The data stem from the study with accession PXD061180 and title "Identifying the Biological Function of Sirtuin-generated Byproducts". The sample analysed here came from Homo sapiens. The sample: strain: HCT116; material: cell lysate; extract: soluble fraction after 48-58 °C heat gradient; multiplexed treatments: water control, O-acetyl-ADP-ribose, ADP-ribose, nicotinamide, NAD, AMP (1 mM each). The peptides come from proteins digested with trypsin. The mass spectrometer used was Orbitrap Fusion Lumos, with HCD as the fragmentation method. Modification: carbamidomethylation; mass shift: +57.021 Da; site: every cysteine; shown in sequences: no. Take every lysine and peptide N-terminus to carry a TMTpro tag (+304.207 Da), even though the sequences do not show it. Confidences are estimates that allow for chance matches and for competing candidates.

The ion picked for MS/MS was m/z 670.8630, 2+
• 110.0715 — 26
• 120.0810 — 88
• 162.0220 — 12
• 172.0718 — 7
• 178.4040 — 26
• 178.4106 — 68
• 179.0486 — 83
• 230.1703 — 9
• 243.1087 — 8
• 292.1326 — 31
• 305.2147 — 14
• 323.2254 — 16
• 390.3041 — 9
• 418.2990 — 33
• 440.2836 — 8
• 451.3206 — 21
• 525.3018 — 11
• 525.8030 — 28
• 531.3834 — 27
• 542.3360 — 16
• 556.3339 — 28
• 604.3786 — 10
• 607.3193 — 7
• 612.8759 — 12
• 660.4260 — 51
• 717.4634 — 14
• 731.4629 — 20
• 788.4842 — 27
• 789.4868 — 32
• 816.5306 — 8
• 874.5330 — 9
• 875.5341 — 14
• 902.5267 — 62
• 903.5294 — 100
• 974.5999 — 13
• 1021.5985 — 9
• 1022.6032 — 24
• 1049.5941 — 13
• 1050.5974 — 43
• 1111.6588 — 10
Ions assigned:
F immonium	120.0810
internal-GN	172.0718
y1	179.0486
internal-AGN	243.1087
y2	292.1326
whole tag	305.2147
a1	390.3041
b1	418.2990
b2	531.3834
b3	660.4260
b4	731.4629
b5	788.4842
a6	874.5330
b6	902.5267
a7	1021.5985
b7	1049.5941
Best candidate: LLEAGNFIC
ID confidence: 0.99
Mods: only the fixed ones | Formula: C54[13C]7H98N12[15N]2O17S | Matched intensity: 47% | Bonds covered: 8 of 8 | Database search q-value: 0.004 | Precursor neutral mass: 1339.711 Da | Peptide ends: one end was not made by the enzyme | Order not fixed by the main ion series: none